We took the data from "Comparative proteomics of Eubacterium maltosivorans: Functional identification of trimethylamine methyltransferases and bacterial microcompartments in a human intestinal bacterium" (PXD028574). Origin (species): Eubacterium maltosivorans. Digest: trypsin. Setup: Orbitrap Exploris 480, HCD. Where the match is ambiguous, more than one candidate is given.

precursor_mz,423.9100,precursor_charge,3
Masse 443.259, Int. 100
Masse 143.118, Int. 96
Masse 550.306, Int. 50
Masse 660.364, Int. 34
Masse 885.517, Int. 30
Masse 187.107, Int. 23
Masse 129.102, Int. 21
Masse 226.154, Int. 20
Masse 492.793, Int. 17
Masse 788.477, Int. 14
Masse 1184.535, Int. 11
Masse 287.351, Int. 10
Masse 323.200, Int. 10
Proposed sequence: GIDVPKLDREK
Estimated confidence: 99%
Runners-up: none in contention
Molecular formula: C55H96N16O18
Explained intensity: 84%
Backbone bonds with an ion: 4 of 10
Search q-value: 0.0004
Source protein: V-type ATP synthase alpha chain (atpA, A0A4P9CF48)
Organism: Eubacterium maltosivorans
Observed mass: 1268.708 Da
Fragment matches:
m/z 129.102: y1-H2O
m/z 143.118: a2
m/z 226.154: internal-PK
m/z 443.259: y7^2
m/z 492.793: y8^2
m/z 550.306: y9^2
m/z 660.364: y5
m/z 885.517: y7